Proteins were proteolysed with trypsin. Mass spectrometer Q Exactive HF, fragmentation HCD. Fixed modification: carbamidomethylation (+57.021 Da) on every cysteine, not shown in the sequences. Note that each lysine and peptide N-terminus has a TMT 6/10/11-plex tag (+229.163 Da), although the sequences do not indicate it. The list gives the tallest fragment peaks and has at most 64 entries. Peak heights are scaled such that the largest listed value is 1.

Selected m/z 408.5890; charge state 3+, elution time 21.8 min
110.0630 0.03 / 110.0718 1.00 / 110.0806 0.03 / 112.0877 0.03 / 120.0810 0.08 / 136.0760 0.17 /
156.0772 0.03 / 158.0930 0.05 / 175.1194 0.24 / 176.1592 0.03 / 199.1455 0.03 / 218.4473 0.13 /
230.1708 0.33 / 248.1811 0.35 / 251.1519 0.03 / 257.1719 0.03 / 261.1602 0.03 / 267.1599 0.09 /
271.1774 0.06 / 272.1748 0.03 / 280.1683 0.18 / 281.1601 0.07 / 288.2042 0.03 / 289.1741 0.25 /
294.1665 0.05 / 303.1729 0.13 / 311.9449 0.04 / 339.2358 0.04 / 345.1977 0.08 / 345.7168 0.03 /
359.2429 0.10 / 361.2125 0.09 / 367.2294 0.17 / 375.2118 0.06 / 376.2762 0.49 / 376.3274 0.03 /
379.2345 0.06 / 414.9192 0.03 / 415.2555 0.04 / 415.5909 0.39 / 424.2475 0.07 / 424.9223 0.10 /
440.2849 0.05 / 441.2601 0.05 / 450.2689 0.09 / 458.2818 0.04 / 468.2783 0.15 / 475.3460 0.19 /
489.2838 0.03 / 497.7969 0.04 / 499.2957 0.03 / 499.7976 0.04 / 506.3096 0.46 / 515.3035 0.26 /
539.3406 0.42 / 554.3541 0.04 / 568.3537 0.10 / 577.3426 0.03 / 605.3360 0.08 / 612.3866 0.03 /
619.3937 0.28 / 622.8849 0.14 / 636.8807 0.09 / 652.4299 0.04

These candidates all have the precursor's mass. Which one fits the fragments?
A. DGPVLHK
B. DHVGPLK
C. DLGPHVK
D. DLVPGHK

C

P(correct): 98%
Peaks accounted for:
- imm. H, 110.0718
- intact tag, 230.1708
- b1, 345.1977
- b5 2+, 375.2118
- y1, 376.2762
- y6 2+, 440.2849
- b2, 458.2818
- y2, 475.3460
- b3, 515.3035
Apparently also in the isolation window: HTHLFALR, 3+, precursor 408.58. Ions: y1 175.1194, y2 288.2042, y3 359.2429, b2 468.2783, y4 506.3096, b3 605.3360, y5 619.3937